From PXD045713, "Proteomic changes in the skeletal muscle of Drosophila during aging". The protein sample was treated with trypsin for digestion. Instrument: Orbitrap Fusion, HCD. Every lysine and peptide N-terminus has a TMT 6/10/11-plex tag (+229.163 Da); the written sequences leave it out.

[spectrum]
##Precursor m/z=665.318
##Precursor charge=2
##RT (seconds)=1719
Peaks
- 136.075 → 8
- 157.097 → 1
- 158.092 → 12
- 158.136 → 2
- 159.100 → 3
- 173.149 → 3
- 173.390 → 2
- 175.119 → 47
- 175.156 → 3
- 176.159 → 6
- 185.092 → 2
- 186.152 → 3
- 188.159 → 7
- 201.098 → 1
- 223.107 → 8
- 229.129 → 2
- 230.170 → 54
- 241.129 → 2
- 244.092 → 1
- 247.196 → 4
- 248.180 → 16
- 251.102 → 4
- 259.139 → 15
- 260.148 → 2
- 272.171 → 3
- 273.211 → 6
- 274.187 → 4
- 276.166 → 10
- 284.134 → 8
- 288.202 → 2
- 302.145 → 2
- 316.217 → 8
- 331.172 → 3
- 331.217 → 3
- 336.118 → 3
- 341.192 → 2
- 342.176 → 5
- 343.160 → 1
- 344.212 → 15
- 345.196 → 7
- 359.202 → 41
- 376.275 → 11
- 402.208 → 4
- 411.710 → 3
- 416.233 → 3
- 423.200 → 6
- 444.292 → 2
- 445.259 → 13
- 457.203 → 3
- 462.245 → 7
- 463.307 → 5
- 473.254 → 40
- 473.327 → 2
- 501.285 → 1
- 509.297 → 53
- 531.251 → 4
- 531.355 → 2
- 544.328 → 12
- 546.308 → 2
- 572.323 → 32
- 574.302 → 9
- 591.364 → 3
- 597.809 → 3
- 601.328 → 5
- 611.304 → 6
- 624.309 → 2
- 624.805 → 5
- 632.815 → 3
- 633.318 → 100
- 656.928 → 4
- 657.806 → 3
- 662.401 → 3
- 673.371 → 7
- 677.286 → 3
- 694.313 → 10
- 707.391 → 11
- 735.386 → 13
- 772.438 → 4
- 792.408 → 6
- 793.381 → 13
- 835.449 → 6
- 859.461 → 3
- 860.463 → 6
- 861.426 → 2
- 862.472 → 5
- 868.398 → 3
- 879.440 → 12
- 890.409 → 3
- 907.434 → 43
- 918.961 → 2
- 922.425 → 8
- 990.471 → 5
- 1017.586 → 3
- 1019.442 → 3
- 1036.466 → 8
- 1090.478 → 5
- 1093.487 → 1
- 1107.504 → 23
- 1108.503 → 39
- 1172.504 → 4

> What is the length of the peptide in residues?
The peptide has 9 residues.

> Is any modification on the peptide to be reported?
Reportable modification: yes; oxidation on M7.

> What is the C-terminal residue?
It is arginine (R).

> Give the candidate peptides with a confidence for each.
NEVYGDM(+15.99)TR
Certainty: 0.99
Runners-up: -

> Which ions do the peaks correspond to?
immonium Y at 136.08 | y1-NH3 at 158.09 | y1 at 175.12 | cleaved tag at 230.17 | y2-NH3 at 259.14 | y2 at 276.17 | a1 at 316.22 | int. YGD at 336.12 | b1 at 344.21 | y3-CH4SO at 359.20 | y3 at 423.20 | a2 at 445.26 | b2 at 473.25 | y5-CH4SO at 531.25 | a3 at 544.33 | b3 at 572.32 | prec-CH4SO++ at 633.32 | y6-CH4SO at 694.31 | a4 at 707.39 | b4 at 735.39 | b5 at 792.41 | y7-CH4SO at 793.38 | a6 at 879.44 | b6-NH3 at 890.41 | b6 at 907.43 | y8-CH4SO at 922.43 | b7-CH4SO at 990.47 | b7-H2O at 1036.47

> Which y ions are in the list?
y1, y2 and y3.

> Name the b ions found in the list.
b1, b2, b3, b4, b5 and b6.

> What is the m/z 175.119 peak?
The ion y1 gives the peak at m/z 175.119; it corresponds to the last residue (R), charge 1+.